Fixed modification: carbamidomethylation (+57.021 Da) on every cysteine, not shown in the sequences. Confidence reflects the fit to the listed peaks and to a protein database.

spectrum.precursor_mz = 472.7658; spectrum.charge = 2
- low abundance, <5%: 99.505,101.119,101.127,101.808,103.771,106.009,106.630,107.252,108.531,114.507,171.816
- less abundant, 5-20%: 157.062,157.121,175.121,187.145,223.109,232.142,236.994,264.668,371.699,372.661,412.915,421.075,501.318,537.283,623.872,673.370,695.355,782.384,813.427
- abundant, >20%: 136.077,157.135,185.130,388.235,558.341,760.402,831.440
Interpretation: IASDGLK(+27.99)GR
Confidence: 0.90
Lower-ranked matches: n/a
Mods: formylation on K7
Formula: C39H69N13O14
Precursor mass error: +8.8 ppm
Share of listed intensity explained: 72%
Bond coverage: 8 of 8
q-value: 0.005
Protein: Small ribosomal subunit protein eS1 (RPS3A, P61247)
Species: Homo sapiens
Order taken from the database: none
Annotation:
175.121	y1
232.142	y2
388.235	y3
501.318	y4
558.341	y5
673.370	y6
760.402	y7
831.440	y8
185.130	b2
371.699	y7-H2O(2+)
813.427	y8-H2O
157.135	a2

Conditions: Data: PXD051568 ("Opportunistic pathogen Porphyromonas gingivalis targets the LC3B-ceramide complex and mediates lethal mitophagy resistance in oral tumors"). Organisms in this study: Porphyromonas gingivalis and Homo sapiens. Experimental condition: extract: in-gel tryptic digest. The peptides result from digestion with trypsin. The spectra come from Orbitrap Fusion Lumos, and fragmentation was by HCD.